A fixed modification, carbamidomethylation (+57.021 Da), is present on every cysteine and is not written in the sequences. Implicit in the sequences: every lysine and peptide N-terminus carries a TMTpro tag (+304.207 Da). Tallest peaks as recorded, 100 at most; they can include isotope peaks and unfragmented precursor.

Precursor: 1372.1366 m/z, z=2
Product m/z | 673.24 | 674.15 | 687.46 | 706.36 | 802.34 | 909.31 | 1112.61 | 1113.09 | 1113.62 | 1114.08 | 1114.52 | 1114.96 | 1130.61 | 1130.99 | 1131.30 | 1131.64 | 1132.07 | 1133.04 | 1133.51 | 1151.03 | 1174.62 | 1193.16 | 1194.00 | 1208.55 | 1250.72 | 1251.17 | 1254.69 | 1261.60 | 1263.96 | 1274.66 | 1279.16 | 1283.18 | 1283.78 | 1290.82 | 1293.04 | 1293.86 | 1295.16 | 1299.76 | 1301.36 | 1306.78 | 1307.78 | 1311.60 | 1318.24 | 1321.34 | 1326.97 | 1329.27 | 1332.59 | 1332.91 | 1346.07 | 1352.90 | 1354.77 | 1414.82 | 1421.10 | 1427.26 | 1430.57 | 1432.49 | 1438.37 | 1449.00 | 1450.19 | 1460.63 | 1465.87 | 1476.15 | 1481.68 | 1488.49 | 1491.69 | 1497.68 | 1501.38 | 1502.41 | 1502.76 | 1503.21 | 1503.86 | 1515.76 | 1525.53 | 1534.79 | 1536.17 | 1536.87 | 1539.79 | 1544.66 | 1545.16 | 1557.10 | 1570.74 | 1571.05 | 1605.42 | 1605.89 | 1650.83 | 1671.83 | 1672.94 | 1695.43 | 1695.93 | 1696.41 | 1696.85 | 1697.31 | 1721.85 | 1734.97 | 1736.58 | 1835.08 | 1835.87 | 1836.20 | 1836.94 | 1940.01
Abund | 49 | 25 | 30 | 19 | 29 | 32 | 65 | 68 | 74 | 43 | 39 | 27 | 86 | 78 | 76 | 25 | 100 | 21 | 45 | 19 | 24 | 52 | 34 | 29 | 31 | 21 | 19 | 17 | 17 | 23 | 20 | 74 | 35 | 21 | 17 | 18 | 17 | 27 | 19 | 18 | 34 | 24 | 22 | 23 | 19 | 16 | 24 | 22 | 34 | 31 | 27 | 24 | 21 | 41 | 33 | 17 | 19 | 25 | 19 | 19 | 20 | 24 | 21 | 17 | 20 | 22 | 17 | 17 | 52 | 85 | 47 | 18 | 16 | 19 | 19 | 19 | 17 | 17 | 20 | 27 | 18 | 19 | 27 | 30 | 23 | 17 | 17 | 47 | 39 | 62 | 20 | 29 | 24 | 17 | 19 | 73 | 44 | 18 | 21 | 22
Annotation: y6 = 687.46 | y7 +D = 802.34 | y10 +MVT = 1133.51 | y11 +Q = 1261.60 | y13 +CI = 1534.79 | b4 = 706.36 | b8 = 1208.55 | b10 +CI = 1481.68
Peptide: DNGDVCQDCIQMVTDIQTAVR as its M+1 isotope
Estimated confidence: 40%
Alternative assignments: DNGDVCQDCIQ(deam)MVTDIQTAVR (10%)
The 1 Da shift has two readings: isotope or deamidation.

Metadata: The biological material was derived from Macaca mulatta. Seminal fluid proteins digested on S-Trap micro with trypsin, labelled with TMTpro 18-plex in two plexes with pooled references; 2D reversed-phase fractionation (20 fractions), 140-min LC, Orbitrap Fusion SPS-MS3. Sample details: run type: fraction series; material: seminal fluid; mixed conditions: pre-THC, moderate THC, heavy THC and post-discontinuation samples plus pooled reference. Proteolytic enzyme: trypsin. Measurements were performed with Orbitrap Fusion as the instrument. Fragment masses are of low resolution, good to about 0.5 m/z.